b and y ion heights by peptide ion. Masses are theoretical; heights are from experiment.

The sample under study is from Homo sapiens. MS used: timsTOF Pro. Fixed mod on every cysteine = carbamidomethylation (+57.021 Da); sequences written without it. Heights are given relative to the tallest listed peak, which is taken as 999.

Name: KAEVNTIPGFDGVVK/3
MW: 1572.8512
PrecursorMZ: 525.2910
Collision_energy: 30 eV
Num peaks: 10
402.271 236 y4
409.724 975 y8^2+
428.250 999 b4
542.293 545 b5
643.341 818 b6
664.366 357 y6
721.388 266 y7
723.385 127 y14^2+
756.425 623 b7
818.441 829 y8

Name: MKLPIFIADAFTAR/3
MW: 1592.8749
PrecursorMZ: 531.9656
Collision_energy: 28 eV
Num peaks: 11
347.204 411 y3
470.280 392 b4
494.272 570 y4
565.309 864 y5
583.364 300 b5
680.336 791 y6
730.432 999 b6
751.373 460 y7
843.516 815 b7
864.457 374 y8
1011.526 441 y9

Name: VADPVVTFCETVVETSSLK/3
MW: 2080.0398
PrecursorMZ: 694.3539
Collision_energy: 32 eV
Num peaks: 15
383.193 182 b4
434.261 645 y4
482.261 963 b5
535.309 672 y5
581.329 645 b6
626.808 772 y11^2+
664.351 899 y6
682.377 572 b7
763.420 863 y7
829.445 726 b8
862.488 509 y8
898.461 999 y16^2+
963.536 363 y9
1252.609 509 y11
1500.725 818 y13

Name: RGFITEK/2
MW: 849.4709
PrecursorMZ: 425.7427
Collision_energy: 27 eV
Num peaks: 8
276.155 521 y2
361.198 386 b3
377.203 864 y3
474.282 454 b4
490.287 319 y4
575.330 999 b5
694.377 349 y6
704.373 405 b6

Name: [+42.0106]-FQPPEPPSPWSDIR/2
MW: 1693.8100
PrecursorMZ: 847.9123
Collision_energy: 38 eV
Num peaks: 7
512.250 345 b4
738.346 372 b6
773.394 306 y6
860.426 415 y7
957.479 544 y8
1054.532 999 y9
1183.574 329 y10

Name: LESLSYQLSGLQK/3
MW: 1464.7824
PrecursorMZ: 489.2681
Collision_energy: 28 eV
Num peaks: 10
387.229 796 y7^2+
388.255 354 y3
443.250 245 b4
445.277 999 y4
530.282 697 b5
532.309 958 y5
645.393 328 y6
773.452 156 y7
821.404 312 b7
1078.542 286 b10

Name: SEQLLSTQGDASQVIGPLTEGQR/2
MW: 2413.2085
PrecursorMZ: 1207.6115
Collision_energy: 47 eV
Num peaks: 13
345.140 999 b3
489.242 990 y4
571.309 362 b5
658.341 469 b6
857.448 654 y8
944.468 469 b9
970.532 858 y9
1069.600 477 y10
1130.532 486 b11
1444.691 469 b14
1470.755 566 y14
1527.776 203 y15
1557.776 460 b15

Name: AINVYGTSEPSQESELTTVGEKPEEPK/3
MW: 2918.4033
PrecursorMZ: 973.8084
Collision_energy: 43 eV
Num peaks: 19
299.171 804 b3
398.240 688 b4
561.303 661 b5
599.304 467 y5
618.325 895 b6
719.372 201 b7
806.404 539 b8
900.947 311 y16^2+
913.463 208 y8
935.447 999 b9
992.989 655 y18^2+
1012.531 149 y9
1057.510 707 y19^2+
1101.026 597 y20^2+
1151.550 558 y21^2+
1180.061 428 y22^2+
1261.593 623 y23^2+
1311.127 616 y24^2+
1592.708 753 b15

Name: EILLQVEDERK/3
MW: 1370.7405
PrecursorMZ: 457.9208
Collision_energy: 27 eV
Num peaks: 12
243.134 249 b2
356.218 301 b3
432.257 999 y3
452.230 457 y7^2+
469.302 691 b4
508.772 338 y8^2+
547.283 360 y4
565.314 227 y9^2+
676.326 921 y5
775.394 776 y6
903.453 668 y7
1016.537 223 y8

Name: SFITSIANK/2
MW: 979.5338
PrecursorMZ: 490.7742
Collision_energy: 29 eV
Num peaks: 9
235.108 569 b2
261.156 809 y2
332.193 550 y3
445.277 221 y4
449.239 209 b4
532.309 291 y5
633.357 999 y6
720.393 152 b7
746.441 974 y7